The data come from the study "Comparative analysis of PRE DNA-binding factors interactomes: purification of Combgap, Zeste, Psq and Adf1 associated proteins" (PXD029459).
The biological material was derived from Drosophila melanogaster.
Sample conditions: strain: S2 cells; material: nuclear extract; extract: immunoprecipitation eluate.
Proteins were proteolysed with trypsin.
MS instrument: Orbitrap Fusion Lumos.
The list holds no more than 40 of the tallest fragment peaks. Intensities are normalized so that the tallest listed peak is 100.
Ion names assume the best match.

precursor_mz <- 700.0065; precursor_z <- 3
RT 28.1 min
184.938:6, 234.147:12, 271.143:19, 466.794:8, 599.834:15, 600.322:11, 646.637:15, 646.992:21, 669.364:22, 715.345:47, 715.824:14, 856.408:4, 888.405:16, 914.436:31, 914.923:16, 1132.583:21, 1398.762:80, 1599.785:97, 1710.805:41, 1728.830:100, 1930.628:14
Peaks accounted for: {"234.147": "y2", "271.143": "b3", "669.364": "b7", "715.345": "y14^2+", "856.408": "y17-NH3^2+", "888.405": "y8", "914.436": "y18^2+", "1599.785": "y16", "1710.805": "y17-H2O", "1728.830": "y17"}
Putative peptide: AAQVEGLGAGNELHSDVSESK (0.90)
Modified residues: none
Precursor mass error: +0.1 ppm
Share of listed intensity explained: 64%
Backbone bonds with an ion: 6 of 20
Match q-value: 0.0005
From protein: Smrter, isoform G (Smr, M9PGZ8)
Protein positions: 1478-1498
Species: Drosophila melanogaster